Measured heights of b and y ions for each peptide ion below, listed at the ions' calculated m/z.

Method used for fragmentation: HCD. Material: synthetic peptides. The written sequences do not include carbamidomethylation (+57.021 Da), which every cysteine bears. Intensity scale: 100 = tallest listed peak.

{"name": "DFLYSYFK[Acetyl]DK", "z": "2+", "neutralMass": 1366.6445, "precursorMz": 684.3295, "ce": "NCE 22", "moz": [147.113, 262.140, 263.103, 376.187, 432.245, 496.740, 539.250, 553.282, 579.314, 626.282, 626.816, 742.377, 789.345, 829.409, 936.414, 992.472, 1105.556, 1106.519, 1221.546], "rel": [1.0, 6.0, 58.0, 51.0, 6.0, 2.0, 18.0, 24.0, 14.0, 7.0, 3.0, 22.0, 3.0, 91.0, 1.0, 100.0, 37.0, 9.0, 1.0], "annotation": ["y1", "y2", "b2", "b3", "y3", "y7²⁺", "b4", "y8²⁺", "y4", "b5", "y9²⁺", "y5", "b6", "y6", "b7", "y7", "y8", "b8", "b9"]}

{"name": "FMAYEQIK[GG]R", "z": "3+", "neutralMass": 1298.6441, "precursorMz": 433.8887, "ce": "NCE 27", "moz": [175.119, 209.132, 265.674, 279.116, 329.703, 350.153, 394.225, 417.257, 475.756, 511.275, 513.217, 530.341, 576.795, 642.259, 658.399, 787.442, 950.505, 1021.543], "rel": [39.0, 2.0, 4.0, 42.0, 2.0, 31.0, 8.0, 100.0, 30.0, 26.0, 12.0, 80.0, 10.0, 8.0, 76.0, 89.0, 20.0, 6.0], "annotation": ["y1", "y2²⁺", "y3²⁺", "b2", "y4²⁺", "b3", "y5²⁺", "y2", "y6²⁺", "y7²⁺", "b4", "y3", "y8²⁺", "b5", "y4", "y5", "y6", "y7"]}

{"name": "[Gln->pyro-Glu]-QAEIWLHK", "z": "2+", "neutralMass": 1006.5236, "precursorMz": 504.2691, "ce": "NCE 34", "moz": [147.113, 183.076, 284.172, 292.171, 312.119, 348.713, 397.256, 413.235, 425.203, 448.753, 583.335, 611.282, 696.419, 724.366, 825.462, 861.425], "rel": [17.0, 24.0, 80.0, 4.0, 28.0, 13.0, 41.0, 4.0, 19.0, 4.0, 100.0, 18.0, 25.0, 1.0, 6.0, 2.0], "annotation": ["y1", "b2", "y2", "y4²⁺", "b3", "y5²⁺", "y3", "y6²⁺", "b4", "y7²⁺", "y4", "b5", "y5", "b6", "y6", "b7"]}

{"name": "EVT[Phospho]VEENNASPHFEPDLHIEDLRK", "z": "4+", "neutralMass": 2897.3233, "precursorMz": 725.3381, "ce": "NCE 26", "moz": [147.113, 229.118, 387.229, 410.132, 416.298, 455.759, 509.201, 512.301, 531.325, 550.286, 582.637, 611.648, 618.341, 635.327, 660.367, 673.341, 682.862, 711.355, 754.370, 756.396, 773.452, 797.384, 824.926, 830.407, 873.452, 890.745, 910.510, 916.968, 952.487, 1066.530, 1131.051, 1195.572, 1245.106], "rel": [2.0, 11.0, 1.0, 7.0, 14.0, 4.0, 2.0, 38.0, 2.0, 2.0, 7.0, 6.0, 9.0, 3.0, 6.0, 11.0, 2.0, 16.0, 42.0, 5.0, 9.0, 100.0, 3.0, 16.0, 19.0, 2.0, 2.0, 7.0, 5.0, 3.0, 2.0, 2.0, 2.0], "annotation": ["y1", "b2", "y6²⁺", "b3", "y3", "y7²⁺", "b4", "y8²⁺", "y4", "y13³⁺", "y14³⁺", "y15³⁺", "y10²⁺", "y16³⁺", "y5", "y17³⁺", "y11²⁺", "y18³⁺", "y19³⁺", "y12²⁺", "y6", "y20³⁺", "y13²⁺", "y21³⁺", "y14²⁺", "y22³⁺", "y7", "y15²⁺", "y16²⁺", "y18²⁺", "y19²⁺", "y20²⁺", "y21²⁺"]}

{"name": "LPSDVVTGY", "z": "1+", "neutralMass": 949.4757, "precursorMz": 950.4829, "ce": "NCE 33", "moz": [182.081, 211.144, 239.103, 298.176, 340.150, 413.203, 439.219, 512.271, 611.340, 712.388, 769.409, 837.399], "rel": [5.0, 15.0, 5.0, 9.0, 10.0, 89.0, 4.0, 100.0, 42.0, 10.0, 6.0, 9.0], "annotation": ["y1", "b2", "y2", "b3", "y3", "b4", "y4", "b5", "b6", "b7", "b8", "y8"]}